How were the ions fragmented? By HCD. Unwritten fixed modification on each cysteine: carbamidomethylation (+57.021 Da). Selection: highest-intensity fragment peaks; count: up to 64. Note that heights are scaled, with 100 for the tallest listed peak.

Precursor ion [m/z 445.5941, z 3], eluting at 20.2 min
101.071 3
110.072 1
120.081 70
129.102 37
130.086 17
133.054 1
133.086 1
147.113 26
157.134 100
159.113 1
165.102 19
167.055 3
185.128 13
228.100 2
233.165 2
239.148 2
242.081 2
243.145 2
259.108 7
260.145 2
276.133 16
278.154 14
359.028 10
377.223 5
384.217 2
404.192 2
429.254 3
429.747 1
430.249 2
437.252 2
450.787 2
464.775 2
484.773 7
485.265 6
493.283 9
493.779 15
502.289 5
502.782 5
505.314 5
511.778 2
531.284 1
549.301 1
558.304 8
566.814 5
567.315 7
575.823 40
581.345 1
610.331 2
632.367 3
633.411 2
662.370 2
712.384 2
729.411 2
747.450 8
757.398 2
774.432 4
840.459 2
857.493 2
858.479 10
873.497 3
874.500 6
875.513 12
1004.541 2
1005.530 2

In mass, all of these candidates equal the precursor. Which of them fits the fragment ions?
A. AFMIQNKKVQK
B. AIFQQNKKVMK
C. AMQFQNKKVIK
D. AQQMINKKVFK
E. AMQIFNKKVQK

Pick B, AIFQQNKKVMK.

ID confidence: almost certain
What each peak is:
| m/z | ion |
|---|---|
| 101.07 | Q immonium |
| 120.08 | F immonium |
| 129.10 | y1-H2O |
| 130.09 | y1-NH3 |
| 147.11 | y1 |
| 157.13 | a2 |
| 185.13 | b2 |
| 243.15 | internal NK |
| 260.15 | y2-H2O |
| 276.13 | internal FQ |
| 278.15 | y2 |
| 377.22 | y3 |
| 384.22 | y9+++ |
| 404.19 | internal FQQ |
| 429.75 | y7-NH3++ |
| 493.78 | y8-NH3++ |
| 502.29 | y8++ |
| 505.31 | y4 |
| 567.32 | y9-NH3++ |
| 575.82 | y9++ |
| 632.37 | y10++ |
| 633.41 | y5 |
| 747.45 | y6 |
| 858.48 | y7-NH3 |
| 875.51 | y7 |